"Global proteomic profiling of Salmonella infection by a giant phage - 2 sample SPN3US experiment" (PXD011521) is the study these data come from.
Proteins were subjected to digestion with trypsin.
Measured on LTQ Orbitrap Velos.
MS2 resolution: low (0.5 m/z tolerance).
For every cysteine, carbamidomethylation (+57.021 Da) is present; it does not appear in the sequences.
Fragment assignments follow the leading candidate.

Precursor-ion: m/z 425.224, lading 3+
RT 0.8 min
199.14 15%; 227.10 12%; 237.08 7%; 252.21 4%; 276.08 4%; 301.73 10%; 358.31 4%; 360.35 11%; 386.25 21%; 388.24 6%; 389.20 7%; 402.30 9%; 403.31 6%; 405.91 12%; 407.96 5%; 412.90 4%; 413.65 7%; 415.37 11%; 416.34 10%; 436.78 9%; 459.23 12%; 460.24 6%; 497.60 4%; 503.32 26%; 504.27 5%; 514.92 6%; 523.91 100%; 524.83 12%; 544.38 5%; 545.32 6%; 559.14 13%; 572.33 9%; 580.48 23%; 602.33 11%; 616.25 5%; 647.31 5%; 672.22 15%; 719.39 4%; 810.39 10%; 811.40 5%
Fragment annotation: 227.10 b2-NH3 | 252.21 y5++ | 301.73 y6++ | 358.31 y7++ | 386.25 b7++ | 402.30 y4 | 436.78 b8++ | 503.32 y5 | 504.27 y5 M+1 | 514.92 b10++ | 559.14 b5 | 602.33 y6 | 672.22 b6
Sequence: DQEGEIVTGVVK - 0.90
PTMs: none | Molecular formula: C54H92N14O21 | Calculated monoisotopic mass: 1272.6561 Da | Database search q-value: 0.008 | Observed mass: 1272.650 Da | Residues the ladder does not order: D1-E5, G9-V10, V11-K12